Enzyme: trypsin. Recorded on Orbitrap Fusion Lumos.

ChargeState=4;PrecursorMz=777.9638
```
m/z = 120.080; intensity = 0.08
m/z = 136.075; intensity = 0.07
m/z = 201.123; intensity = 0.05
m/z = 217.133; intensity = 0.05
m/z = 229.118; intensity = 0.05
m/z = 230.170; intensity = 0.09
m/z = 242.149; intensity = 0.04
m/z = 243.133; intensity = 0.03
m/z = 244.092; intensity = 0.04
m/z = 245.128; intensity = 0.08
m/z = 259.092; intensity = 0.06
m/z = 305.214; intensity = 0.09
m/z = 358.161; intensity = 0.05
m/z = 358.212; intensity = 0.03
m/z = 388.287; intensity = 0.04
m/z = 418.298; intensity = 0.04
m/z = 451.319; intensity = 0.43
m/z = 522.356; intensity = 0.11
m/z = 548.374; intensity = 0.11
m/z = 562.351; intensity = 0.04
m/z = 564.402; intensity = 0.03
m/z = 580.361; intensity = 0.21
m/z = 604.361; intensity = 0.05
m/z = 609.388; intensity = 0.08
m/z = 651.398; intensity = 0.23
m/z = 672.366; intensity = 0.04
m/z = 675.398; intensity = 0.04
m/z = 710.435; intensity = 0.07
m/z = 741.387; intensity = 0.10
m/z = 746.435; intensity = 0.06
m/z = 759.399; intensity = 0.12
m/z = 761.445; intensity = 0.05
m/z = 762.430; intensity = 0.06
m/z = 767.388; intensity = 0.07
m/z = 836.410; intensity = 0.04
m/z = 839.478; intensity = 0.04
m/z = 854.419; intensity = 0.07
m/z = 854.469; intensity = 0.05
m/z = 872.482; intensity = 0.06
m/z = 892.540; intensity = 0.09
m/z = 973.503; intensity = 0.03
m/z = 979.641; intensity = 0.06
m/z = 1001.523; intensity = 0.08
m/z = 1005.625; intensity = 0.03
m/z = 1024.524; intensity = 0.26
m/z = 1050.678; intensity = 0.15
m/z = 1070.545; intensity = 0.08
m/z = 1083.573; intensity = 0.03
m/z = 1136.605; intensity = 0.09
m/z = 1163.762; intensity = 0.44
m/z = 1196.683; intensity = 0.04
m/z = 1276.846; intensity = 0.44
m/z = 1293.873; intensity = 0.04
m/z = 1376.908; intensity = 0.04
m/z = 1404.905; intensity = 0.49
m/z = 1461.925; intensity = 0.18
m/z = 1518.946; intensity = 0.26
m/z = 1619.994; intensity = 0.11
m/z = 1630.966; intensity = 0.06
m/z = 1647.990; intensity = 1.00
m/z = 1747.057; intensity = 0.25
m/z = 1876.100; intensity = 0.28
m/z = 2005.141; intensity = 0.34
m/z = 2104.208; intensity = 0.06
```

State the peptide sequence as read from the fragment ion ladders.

Precursor m/z 777.9638, charge 4+, neutral mass 3107.826 Da.

y series, read from the C-terminus, starting from water plus a proton (19.018):
y1 451.319: +432.301 = K(+304.21)
y2 580.361: +129.042 = E
y3 651.398: +71.037 = A
y5 892.540: +241.142 = perhaps L/I + Q (order unknown)
y6 1005.625: +113.085 = L/I
Step from the last y ion to MH+: 2103.21 = a gap (residues unknown)

b ladder as read from the N-terminus, with a proton (1.007) as the base:
b 979.641: +978.634 = a gap (residues unknown)
b 1050.678: +71.037 = A
b 1163.762: +113.084 = L/I
b 1276.846: +113.084 = L/I
b 1404.905: +128.059 = Q
b 1461.925: +57.020 = G
b 1518.946: +57.021 = G
b 1647.990: +129.044 = E
b 1747.057: +99.067 = V
b 1876.100: +129.043 = E
b 2005.141: +129.041 = E
b 2104.208: +99.067 = V

So far the sequence reads {978.634}ALLQGGEVEEVL{241.142}AEK(tmtpro), with masses in place of the unread parts. Each L may be isoleucine.

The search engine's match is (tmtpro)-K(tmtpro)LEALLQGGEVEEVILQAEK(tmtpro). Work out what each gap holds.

978.634: (tmtpro)-K(tmtpro)LE, 978.636 by calculation
241.142: LQ, 241.143 by calculation
Calculated mass 3107.826 Da; observed 3107.826 Da.

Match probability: 98%
Peak annotations: {"451.32": "y1", "580.36": "y2", "651.40": "y3", "892.54": "y5", "1005.63": "y6", "979.64": "b3", "1050.68": "b4", "1163.76": "b5", "1276.85": "b6", "1404.91": "b7", "1461.93": "b8", "1518.95": "b9", "1647.99": "b10", "1747.06": "b11", "1876.10": "b12", "2005.14": "b13", "2104.21": "b14", "562.35": "y2-H2O", "761.45": "y4-H2O", "762.43": "y4-NH3", "1630.97": "b10-NH3", "1376.91": "a7", "1619.99": "a10", "201.12": "int. EV-CO", "229.12": "int. EV", "242.15": "int. LQ", "243.13": "int. LE", "244.09": "int. GGE", "259.09": "int. EE", "358.16": "int. EVE", "305.21": "cleaved tag"}
Probable second peptide in the scan: (tmtpro)-EFADSLGIPFLETSAK(tmtpro) (3+), giving y2 522.36, y3 609.39, y4 710.44, b4 767.39, y5 839.48, b5 854.42, b7 1024.52, y8 1196.68